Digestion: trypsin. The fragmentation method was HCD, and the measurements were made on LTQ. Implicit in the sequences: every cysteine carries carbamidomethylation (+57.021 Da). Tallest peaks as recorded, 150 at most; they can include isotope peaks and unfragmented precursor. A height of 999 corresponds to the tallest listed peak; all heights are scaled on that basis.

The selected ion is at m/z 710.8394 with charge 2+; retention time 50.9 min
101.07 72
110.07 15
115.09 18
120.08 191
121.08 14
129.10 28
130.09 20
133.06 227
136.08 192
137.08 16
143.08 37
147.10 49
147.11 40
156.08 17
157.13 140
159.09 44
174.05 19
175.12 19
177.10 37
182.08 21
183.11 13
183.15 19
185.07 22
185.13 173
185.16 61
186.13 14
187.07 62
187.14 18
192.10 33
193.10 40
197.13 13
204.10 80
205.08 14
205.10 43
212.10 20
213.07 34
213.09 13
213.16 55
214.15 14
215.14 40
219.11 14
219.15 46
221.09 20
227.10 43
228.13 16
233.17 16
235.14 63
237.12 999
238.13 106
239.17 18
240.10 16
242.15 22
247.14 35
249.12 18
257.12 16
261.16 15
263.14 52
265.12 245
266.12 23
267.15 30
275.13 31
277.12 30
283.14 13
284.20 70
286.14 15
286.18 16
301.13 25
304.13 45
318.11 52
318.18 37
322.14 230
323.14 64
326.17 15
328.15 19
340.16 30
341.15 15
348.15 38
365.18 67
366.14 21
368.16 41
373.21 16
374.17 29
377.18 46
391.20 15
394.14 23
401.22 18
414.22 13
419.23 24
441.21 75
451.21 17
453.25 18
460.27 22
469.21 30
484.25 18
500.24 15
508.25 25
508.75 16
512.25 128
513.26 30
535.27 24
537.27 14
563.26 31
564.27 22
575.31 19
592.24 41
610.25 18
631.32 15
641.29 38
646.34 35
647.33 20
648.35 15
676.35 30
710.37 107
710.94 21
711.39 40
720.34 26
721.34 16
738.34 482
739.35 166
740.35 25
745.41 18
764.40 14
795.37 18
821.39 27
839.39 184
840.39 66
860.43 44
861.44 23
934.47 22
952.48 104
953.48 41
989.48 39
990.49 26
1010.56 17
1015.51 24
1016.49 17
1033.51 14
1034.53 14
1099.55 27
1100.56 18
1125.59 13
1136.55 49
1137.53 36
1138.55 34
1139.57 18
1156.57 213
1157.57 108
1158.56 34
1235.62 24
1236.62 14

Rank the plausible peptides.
{"TYGFLTPEFW[Dioxidation]K": "90%"}

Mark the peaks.
120.08 F immonium, 121.08 F immonium isotope, 129.10 y1-H2O, 130.09 y1-NH3, 136.08 Y immonium, 137.08 Y immonium isotope, 147.11 y1, 159.09 W immonium, 177.10 int. GF-CO, 187.14 int. LT-CO, 193.10 int. YG-CO, 197.13 int. LT-H2O, 205.10 int. GF, 215.14 int. LT, 221.09 int. YG, 227.10 int. PE, 233.17 int. FL-CO, 237.12 a2, 238.13 a2 isotope, 249.12 int. EF-CO, 261.16 int. FL, 265.12 b2, 266.12 b2 isotope, 277.12 int. EF, 304.13 b3-H2O, 318.18 int. GFL, 322.14 b3, 323.14 b3 isotope, 328.15 int. TPE, 348.15 y2-NH3, 365.18 y2, 366.14 int. FW[Dioxidation], 368.16 int. YGF, 374.17 int. PEF, 419.23 int. GFLT, 441.21 a4, 469.21 b4, 512.25 y3, 513.26 y3 isotope, 592.24 int. PEFW[Dioxidation], 641.29 y4, 720.34 y5-H2O, 721.34 y5-H2O isotope, 738.34 y5, 739.35 y5 isotope, 740.35 y5 2nd isotope, 839.39 y6, 840.39 y6 isotope, 934.47 y7-H2O, 952.48 y7, 953.48 y7 isotope, 1099.55 y8, 1138.55 y9-H2O, 1156.57 y9, 1157.57 y9 isotope

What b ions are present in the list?
b2, b3 and b4.

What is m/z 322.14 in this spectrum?
That peak, m/z 322.14, is b3: the first 3 residues (TYG), charge 1+.